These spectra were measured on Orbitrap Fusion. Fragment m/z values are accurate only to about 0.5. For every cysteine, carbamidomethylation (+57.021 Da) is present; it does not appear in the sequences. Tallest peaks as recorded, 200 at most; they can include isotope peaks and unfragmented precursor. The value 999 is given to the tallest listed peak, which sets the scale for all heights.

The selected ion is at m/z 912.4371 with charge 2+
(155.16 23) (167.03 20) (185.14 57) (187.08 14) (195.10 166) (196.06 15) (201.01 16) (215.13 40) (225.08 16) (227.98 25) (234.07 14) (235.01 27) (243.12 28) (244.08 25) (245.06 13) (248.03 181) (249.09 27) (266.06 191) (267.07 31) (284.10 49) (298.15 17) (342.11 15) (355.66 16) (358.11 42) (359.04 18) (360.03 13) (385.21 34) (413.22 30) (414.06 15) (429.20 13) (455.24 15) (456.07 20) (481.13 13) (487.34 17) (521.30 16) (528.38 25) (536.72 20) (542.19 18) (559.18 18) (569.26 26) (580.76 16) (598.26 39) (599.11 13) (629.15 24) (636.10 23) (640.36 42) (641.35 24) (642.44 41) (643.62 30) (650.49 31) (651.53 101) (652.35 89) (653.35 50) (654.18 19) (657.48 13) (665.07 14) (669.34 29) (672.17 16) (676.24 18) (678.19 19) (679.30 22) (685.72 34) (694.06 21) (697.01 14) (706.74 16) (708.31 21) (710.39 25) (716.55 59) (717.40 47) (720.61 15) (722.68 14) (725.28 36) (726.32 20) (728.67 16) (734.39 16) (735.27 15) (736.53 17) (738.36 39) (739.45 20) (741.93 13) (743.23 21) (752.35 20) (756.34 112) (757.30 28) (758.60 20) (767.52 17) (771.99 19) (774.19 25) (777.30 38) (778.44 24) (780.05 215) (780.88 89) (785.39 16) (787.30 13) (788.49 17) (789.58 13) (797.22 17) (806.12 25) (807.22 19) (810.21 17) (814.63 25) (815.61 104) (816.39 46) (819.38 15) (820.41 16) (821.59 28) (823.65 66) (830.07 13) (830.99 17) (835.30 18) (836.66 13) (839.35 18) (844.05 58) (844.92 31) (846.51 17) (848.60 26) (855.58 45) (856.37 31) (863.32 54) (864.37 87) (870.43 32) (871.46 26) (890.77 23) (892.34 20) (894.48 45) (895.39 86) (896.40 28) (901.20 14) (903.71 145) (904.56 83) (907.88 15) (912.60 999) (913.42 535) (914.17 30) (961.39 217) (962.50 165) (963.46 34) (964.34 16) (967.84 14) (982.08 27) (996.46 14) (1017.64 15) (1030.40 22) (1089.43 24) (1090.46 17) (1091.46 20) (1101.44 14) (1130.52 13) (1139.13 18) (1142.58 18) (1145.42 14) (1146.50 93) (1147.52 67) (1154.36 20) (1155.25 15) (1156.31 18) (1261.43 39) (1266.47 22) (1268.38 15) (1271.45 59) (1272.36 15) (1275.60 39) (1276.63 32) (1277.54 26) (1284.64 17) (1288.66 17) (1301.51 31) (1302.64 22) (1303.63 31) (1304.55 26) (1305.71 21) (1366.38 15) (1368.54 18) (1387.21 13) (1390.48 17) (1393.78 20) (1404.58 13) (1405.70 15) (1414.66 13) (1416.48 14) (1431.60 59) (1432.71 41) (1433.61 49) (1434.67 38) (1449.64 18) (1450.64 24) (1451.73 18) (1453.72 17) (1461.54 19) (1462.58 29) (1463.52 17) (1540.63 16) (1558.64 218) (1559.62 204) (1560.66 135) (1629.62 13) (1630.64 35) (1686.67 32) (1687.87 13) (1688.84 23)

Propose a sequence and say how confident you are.
- HGAPGEEGQPSHAALAER(+10) (prob. 0.99)

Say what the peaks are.
185.14 y1, 385.21 y3, 569.26 y5, 640.36 y6, 777.30 y7, 864.37 y8, 961.39 y9, 1089.43 y10, 1146.50 y11, 1275.60 y12, 1404.58 y13, 1461.54 y14, 1558.64 y15, 780.05 y15 2+, 1629.62 y16, 815.61 y16 2+, 1686.67 y17, 844.05 y17 2+, 195.10 b2, 266.06 b3, 678.19 b7, 735.27 b8, 863.32 b9, 1540.63 y15-H2O, 248.03 b3-H2O, 903.71 prec-H2O 2+, 778.44 y7 M+1, 962.50 y9 M+1, 1090.46 y10 M+1, 1147.52 y11 M+1, 1276.63 y12 M+1, 1559.62 y15 M+1

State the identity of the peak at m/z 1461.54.
m/z 1461.54: y14, the last 14 residues (GEEGQPSHAALAER), charge 1+.